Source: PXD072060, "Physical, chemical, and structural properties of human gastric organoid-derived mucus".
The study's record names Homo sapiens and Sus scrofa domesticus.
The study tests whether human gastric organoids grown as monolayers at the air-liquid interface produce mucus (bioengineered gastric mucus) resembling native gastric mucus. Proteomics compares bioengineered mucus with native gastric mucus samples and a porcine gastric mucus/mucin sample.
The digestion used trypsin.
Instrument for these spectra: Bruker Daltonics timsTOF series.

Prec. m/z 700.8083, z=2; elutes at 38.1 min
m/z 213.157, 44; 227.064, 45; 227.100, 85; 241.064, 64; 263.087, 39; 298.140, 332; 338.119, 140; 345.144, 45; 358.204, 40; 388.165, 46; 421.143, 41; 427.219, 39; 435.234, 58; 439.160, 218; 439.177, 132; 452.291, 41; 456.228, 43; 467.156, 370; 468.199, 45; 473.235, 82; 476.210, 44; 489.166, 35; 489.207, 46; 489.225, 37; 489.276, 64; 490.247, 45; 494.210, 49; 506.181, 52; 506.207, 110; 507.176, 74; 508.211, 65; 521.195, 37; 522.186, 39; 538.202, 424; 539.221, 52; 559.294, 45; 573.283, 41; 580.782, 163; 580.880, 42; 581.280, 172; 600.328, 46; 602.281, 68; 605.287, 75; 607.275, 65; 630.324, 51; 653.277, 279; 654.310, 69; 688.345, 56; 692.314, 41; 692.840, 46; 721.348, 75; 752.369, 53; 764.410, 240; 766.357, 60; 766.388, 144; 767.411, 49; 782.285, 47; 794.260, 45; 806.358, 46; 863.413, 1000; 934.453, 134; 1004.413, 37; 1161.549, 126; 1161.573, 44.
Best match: C[Pyro-carbamidomethyl]PPEAPIFDEDK
Confidence: medium
Measured neutral mass: 1399.602 Da
Marked peaks:
y4: 506.207
y5: 653.277
y6: 766.357
y7: 863.413
y8: 934.453
y10^2: 580.782
b2: 241.064
b3: 338.119
b4: 467.156
b5: 538.202
PE internal: 227.100
PEA internal: 298.140
FDED internal: 507.176
PIFDE internal: 602.281
y10^2 13C: 581.280